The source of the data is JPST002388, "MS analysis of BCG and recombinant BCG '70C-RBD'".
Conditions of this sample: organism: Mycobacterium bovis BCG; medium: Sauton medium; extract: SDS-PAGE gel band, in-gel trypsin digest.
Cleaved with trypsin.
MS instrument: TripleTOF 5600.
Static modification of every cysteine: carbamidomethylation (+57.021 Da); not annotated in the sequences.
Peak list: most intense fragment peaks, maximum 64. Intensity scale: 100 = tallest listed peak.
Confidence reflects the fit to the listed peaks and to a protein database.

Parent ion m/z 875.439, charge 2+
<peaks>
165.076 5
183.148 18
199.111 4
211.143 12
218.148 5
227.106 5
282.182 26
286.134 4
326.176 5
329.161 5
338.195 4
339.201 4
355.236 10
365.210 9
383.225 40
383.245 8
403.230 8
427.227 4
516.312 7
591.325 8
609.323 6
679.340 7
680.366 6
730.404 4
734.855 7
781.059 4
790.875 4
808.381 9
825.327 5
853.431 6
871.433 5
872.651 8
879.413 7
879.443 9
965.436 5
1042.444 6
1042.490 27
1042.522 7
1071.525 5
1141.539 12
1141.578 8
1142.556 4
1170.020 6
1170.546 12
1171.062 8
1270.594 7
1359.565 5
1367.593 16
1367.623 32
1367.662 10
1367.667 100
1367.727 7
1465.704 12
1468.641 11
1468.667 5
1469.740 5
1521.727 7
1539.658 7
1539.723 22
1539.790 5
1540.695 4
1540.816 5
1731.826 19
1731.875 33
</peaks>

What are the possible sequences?
PIATPEVYAEM(diox)LGQAK
Certainty: high, 90%
Other contenders: none close

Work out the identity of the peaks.
183.148 → a2
211.143 → b2
218.148 → y2
282.182 → b3
355.236 → a4
365.210 → b4-H2O
383.225 → b4
403.230 → y4
516.312 → y5
591.325 → b6-H2O
609.323 → b6
679.340 → y6
734.855 → y13²⁺
808.381 → y7
853.431 → b8-H2O
871.433 → b8
879.413 → y8
1042.490 → y9
1071.525 → b10
1141.539 → y10
1142.556 → y10 isotope
1270.594 → y11
1367.662 → y12
1468.667 → y13
1521.727 → y14-H2O
1539.723 → y14